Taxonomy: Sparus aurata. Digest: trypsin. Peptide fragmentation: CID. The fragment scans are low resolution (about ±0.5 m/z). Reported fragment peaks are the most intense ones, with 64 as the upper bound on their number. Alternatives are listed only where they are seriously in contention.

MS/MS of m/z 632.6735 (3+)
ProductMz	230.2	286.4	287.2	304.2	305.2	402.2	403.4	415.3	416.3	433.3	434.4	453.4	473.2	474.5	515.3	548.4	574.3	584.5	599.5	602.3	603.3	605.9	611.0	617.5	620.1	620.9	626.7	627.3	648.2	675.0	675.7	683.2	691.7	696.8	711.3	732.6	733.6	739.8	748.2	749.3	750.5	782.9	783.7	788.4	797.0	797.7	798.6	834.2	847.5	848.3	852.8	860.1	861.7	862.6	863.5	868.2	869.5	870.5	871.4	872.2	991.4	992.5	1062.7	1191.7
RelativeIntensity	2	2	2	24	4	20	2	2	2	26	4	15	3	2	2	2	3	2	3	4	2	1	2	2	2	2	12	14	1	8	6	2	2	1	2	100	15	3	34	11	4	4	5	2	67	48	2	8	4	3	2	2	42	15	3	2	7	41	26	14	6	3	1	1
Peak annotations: 732.6 is b9++, 797.0 is b10++, 861.7 is b11++, 748.2 is y10++, 433.3 is y3, 304.2 is y2, 402.2 is b2, 453.4 is y5++, 626.7 is p-H2O+++, 675.0 is b8++, 991.4 is b7, 434.4 is y3 iso1, 602.3 is b4, 992.5 is b7 iso1, 415.3 is y3-H2O, 515.3 is b3, 548.4 is y4, 287.2 is b1, 603.3 is b4 iso1
Assignment: (tmt)-GDLSFLEK(tmt)DEER
How sure: near certain
Other contenders: none
Chemical formula: C77[13C]8H136N18[15N]2O28; Explained intensity: 57%; Cleavages seen: 9 of 11; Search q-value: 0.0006; Protein's organism: Sparus aurata; Precursor neutral mass: 1894.999 Da; Residues the ladder does not order: F5-E7